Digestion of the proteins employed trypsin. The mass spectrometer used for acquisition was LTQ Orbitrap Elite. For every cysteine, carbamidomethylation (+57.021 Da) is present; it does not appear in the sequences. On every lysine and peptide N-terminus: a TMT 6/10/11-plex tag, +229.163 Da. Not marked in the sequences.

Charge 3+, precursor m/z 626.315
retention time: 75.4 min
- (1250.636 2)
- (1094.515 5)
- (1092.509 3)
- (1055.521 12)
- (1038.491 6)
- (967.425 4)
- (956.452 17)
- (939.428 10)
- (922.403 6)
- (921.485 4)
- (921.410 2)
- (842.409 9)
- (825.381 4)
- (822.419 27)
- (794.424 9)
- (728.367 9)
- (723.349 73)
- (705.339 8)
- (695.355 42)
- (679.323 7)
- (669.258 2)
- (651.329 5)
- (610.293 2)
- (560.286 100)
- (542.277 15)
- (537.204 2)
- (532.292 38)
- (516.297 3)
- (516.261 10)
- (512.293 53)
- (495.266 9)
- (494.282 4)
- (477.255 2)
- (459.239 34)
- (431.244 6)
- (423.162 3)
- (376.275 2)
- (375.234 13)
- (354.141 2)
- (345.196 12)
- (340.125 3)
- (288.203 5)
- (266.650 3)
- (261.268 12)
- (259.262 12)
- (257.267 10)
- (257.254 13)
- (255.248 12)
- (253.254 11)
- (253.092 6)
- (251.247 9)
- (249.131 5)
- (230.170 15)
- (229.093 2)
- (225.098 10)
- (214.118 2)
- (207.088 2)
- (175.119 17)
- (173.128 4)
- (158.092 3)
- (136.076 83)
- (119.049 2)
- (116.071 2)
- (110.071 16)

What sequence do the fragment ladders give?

The 3+ precursor at m/z 626.315 corresponds to a neutral mass of 1875.923 Da.

The y series goes from the C-terminus, and its starting value is water plus a proton (19.018):
y1 175.119: +156.101 = R
y2 288.203: +113.084 = L/I
y3 375.234: +87.031 = S
y4 512.293: +137.059 = H
y6 728.367: +216.074 = a gap that fits D + T, or E + S (order open)
y7 842.409: +114.042 = N
y8 956.452: +114.043 = N
y9 1055.521: +99.069 = V
The last y ion falls 821.41 short of MH+, which corresponds to residues not identified by this step

In the b series, reading runs from the N-terminus and begins at a proton (1.007):
b1 345.196: +344.189 = D with the terminal +229.16
b2 459.239: +114.043 = N
b3 560.286: +101.047 = T
b4 723.349: +163.063 = Y
b5 822.419: +99.070 = V
b6 921.485: +99.066 = V

Partial sequence: DNTYVVNN<216.074>HSLR. Mass does not tell L from I, so L stands for either.

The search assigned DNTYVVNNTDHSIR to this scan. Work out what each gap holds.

The gap of 216.074 is TD, calculated 216.075.
Total: 1875.928 Da calculated, 1875.923 Da from the precursor.

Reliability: firm, 99%
Peak labels: y1+ 175.119, y2+ 288.203, y3+ 375.234, y4+ 512.293, y6+ 728.367, y7+ 842.409, y8+ 956.452, y9+ 1055.521, b1+ 345.196, b2+ 459.239, b3+ 560.286, b4+ 723.349, b5+ 822.419, b6+ 921.485, y1-NH3+ 158.092, y4-H2O+ 494.282, y4-NH3+ 495.266, y5-NH3+ 610.293, y7-NH3+ 825.381, y8-NH3+ 939.428, y9-NH3+ 1038.491, b3-H2O+ 542.277, b4-H2O+ 705.339, a2+ 431.244, a3+ 532.292, a4+ 695.355, a5+ 794.424, int HS-H2O 207.088, int VN 214.118, int HS 225.098, int NN 229.093, int DH 253.092, int DHS 340.125, int TDH 354.141, H immonium 110.071, Y immonium 136.076, tag ion 230.170